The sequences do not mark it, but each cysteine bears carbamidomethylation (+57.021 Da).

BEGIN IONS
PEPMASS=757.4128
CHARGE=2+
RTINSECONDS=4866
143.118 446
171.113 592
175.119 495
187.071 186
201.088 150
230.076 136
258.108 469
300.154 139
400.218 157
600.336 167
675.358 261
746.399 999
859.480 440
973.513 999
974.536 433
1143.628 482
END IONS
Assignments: 746.399 (y7) | 973.513 (y9) | 171.113 (b2) | 175.119 (y1) | 1143.628 (y11) | 258.108 (internal GEA) | 143.118 (a2) | 859.480 (y8) | 675.358 (y6) | 187.071 (internal GE) | 201.088 (internal EA) | 300.154 (b3)
Leading candidate: LGEAGINIAGMQIAR (99%)
Calculated monoisotopic mass: 1512.8082 Da
Error: +1.8 ppm
Bond coverage: 8 of 14
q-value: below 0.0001

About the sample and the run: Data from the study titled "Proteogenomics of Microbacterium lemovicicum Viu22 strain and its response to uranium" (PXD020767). Sample from Microbacterium sp. LEw-1055. Cleavage enzyme: trypsin. Instrument: Q Exactive HF.